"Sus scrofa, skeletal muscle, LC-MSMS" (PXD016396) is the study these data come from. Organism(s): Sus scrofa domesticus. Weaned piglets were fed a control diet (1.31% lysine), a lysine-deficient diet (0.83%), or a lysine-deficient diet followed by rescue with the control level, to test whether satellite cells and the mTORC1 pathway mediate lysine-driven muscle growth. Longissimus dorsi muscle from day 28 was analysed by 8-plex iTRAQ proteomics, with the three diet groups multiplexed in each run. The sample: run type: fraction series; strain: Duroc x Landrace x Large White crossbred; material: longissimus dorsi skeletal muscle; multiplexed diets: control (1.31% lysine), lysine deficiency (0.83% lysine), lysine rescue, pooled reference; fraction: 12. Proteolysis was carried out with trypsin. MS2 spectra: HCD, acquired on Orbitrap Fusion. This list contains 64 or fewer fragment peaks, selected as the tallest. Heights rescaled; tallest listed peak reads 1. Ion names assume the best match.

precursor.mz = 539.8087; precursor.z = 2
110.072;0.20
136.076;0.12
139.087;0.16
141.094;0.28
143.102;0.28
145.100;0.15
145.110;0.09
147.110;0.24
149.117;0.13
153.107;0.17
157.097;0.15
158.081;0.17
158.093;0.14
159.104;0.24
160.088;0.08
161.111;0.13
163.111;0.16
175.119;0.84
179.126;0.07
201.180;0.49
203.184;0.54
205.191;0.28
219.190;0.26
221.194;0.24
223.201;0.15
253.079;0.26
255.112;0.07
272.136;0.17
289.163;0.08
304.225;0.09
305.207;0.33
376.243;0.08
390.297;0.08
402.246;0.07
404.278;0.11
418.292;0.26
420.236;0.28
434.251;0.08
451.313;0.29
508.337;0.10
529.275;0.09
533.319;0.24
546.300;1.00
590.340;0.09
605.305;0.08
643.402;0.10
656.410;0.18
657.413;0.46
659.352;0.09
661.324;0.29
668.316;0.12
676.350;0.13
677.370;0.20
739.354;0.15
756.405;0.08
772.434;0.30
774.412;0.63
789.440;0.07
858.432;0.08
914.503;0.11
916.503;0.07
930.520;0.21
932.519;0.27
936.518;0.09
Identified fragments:
546.300  y5
175.119  y1
661.324  y6
418.292  b1
533.319  b2
677.370  b4
272.136  y2-NH3
158.093  y1-NH3
529.275  y5-NH3
590.340  b3
289.163  y2
390.297  a1
402.246  y3
Rank 1: [iTRAQ8plex]-IDGSLNR, probability 0.99
Chemical formula: C38[13C]7H79N14[15N]O15
Calculated mass: 1077.6085 Da
Intensity explained: 27%
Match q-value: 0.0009
Neutral mass: 1077.603 Da
Cleavage: one end was not made by the enzyme
Residues whose order the peaks leave open: none